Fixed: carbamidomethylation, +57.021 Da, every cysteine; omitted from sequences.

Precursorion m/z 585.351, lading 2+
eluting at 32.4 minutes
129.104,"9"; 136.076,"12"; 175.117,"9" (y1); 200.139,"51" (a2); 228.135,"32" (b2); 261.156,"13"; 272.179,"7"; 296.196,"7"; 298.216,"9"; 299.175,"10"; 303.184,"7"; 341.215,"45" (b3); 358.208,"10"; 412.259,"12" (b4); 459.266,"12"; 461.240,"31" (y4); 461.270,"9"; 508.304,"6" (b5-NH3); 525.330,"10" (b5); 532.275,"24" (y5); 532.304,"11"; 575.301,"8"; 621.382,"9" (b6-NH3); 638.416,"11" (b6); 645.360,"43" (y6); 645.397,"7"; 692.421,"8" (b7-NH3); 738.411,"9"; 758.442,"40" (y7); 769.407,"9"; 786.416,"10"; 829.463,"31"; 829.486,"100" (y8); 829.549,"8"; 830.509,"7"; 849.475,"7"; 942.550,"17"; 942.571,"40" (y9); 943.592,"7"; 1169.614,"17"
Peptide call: NLIAIIAGTQR
Probability: 99%
Modified residues: none; Molecular formula: C51H92N16O15; Theoretical neutral mass: 1168.6928 Da; Explained intensity: 65%; Cleavages seen: 7 of 10; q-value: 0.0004; Protein: long-chain-fatty-acid--CoA ligase (TASK_LOCUS9266, A0A0R3WEL3); Protein positions: 249-259; Order taken from the database: N1-L2, G8-Q10

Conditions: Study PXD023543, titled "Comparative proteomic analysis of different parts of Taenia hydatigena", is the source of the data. The sample comes from Taenia hydatigena. Proteins were digested with trypsin. Acquisition instrument: TripleTOF 5600.